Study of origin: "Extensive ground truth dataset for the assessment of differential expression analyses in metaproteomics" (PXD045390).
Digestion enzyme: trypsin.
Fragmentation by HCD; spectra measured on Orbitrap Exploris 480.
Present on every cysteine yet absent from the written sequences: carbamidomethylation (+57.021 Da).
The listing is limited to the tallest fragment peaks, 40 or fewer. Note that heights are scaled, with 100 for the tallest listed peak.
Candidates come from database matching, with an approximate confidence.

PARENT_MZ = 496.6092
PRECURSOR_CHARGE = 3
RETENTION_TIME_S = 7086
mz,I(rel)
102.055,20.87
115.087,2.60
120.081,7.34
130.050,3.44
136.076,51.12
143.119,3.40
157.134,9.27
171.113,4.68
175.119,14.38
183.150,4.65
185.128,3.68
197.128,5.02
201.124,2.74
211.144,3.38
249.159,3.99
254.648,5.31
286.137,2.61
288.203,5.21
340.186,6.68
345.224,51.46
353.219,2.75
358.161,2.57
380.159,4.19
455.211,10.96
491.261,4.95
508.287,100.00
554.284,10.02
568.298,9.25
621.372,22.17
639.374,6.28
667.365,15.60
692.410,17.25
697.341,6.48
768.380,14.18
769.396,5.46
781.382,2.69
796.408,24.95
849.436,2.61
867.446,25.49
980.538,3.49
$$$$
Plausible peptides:
#1 VPLEDLEALYGIR (50%)
#2 VPIEDLEALYGIR (50%)
The I/L forms fit the peaks equally well.
Annotated peaks, taking the likeliest candidate: 175.119: y1 +R | 288.203: y2 +I | 345.224: y3 +G | 508.287: y4 +Y | 254.648: y4++ | 621.372: y5 +L | 692.410: y6 +A | 197.128: b2 +VP | 554.284: b5 +LED | 667.365: b6 +L | 796.408: b7 +E | 867.446: b8 +A | 980.538: b9 +L | 491.261: y4-NH3 | 849.436: b8-H2O | 639.374: a6 | 143.119: int(GI-CO) | 157.134: int(AL-CO) | 171.113: int(GI) | 183.150: int(PL-CO) | 185.128: int(AL) | 211.144: int(PL) | 340.186: int(PLE) | 358.161: int(LED) | 455.211: int(PLED) | 568.298: int(PLEDL) | 697.341: int(PLEDLE) | 102.055: immonium E | 136.076: immonium Y